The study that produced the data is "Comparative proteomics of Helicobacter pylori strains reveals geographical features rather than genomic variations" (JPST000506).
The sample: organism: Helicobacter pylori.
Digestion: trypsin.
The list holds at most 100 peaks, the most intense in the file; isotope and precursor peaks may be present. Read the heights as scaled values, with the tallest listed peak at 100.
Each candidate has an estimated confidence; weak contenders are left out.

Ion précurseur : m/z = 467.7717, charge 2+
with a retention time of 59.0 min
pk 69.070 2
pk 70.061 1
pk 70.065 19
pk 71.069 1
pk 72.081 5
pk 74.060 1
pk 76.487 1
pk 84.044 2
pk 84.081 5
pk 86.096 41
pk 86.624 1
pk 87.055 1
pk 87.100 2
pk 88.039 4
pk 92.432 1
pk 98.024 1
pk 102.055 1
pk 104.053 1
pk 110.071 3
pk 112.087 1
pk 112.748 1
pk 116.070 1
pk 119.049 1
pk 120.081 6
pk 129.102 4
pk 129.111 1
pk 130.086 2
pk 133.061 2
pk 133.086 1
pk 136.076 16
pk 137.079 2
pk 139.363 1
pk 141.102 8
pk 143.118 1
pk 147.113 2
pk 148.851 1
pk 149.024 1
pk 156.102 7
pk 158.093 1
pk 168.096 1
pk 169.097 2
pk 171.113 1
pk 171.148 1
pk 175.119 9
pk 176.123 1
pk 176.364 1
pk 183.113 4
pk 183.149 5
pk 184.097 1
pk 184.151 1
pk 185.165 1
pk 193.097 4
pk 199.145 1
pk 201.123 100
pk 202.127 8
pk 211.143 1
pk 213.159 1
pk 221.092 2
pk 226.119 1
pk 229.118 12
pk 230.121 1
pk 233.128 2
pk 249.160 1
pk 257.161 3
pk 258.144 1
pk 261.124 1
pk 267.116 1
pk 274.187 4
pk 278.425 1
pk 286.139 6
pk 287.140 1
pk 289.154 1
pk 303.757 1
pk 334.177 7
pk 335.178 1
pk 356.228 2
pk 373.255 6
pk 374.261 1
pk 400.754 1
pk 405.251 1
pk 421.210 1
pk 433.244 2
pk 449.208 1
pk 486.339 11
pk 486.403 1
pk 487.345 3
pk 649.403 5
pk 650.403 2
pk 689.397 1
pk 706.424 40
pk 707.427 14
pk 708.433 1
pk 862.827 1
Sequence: DIGYLVVR
Confidence: confident, 99%
PTMs: none; Elemental formula: C43H71N11O12; Theoretical neutral mass: 933.5284 Da; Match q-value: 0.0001; From protein: Methionine import ATP-binding protein MetN (metN, O26096); Organism: Helicobacter pylori; Order not fixed by the main ion series: D1-I2
Assigned peaks: 175.119: y1 +R, 274.187: y2 +V, 373.255: y3 +V, 486.339: y4 +L, 649.403: y5 +Y, 706.424: y6 +G, 229.118: b2 +DI, 286.139: b3 +G, 158.093: y1-NH3, 257.161: y2-NH3, 356.228: y3-NH3, 689.397: y6-NH3, 88.039: a1, 201.123: a2, 258.144: a3, 143.118: int(IG-CO), 171.113: int(IG), 171.148: int(VV-CO), 185.165: int(LV-CO), 193.097: int(GY-CO), 199.145: int(VV), 213.159: int(LV), 221.092: int(GY), 334.177: int(IGY), 433.244: int(GYLV), 72.081: V immonium, 86.096: L/I immonium, 112.087: R-NH3 immonium, 136.076: Y immonium, 87.100: L/I immonium iso1, 137.079: Y immonium iso1, 176.123: y1 iso1, 202.127: a2 iso1, 230.121: b2 iso1, 287.140: b3 iso1, 335.178: int(IGY) iso1, 374.261: y3 iso1, 487.345: y4 iso1, 650.403: y5 iso1, 707.427: y6 iso1, 708.433: y6 iso2